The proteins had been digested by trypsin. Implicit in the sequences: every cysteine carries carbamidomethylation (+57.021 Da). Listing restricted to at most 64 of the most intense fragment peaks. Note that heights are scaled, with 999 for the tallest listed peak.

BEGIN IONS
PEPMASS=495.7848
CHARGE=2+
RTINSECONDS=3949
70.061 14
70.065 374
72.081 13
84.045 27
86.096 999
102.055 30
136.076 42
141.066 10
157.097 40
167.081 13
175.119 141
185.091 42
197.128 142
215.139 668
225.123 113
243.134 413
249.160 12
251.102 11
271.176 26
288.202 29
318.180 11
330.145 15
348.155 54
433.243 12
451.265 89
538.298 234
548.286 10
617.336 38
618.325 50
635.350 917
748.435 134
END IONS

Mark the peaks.
mz,ion
175.119,y_1
288.202,y_2
451.265,y_3
538.298,y_4
635.350,y_5
318.180,y_5++
748.435,y_6
243.134,b_2
271.176,y_2-NH3
617.336,y_5-H2O
618.325,y_5-NH3
225.123,b_2-H2O
102.055,a_1
215.139,a_2
157.097,int. PS-CO
167.081,int. PS-H2O
185.091,int. PS
251.102,int. SY
330.145,int. PSY-H2O
348.155,int. PSY
70.065,P immonium
84.045,E-H2O immonium
86.096,L/I immonium
136.076,Y immonium

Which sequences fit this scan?
1) ELLPSYLR (confidence 0.99)

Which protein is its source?
Chaperone protein HtpG (htpG, P56116, Helicobacter pylori), residues 317 to 324.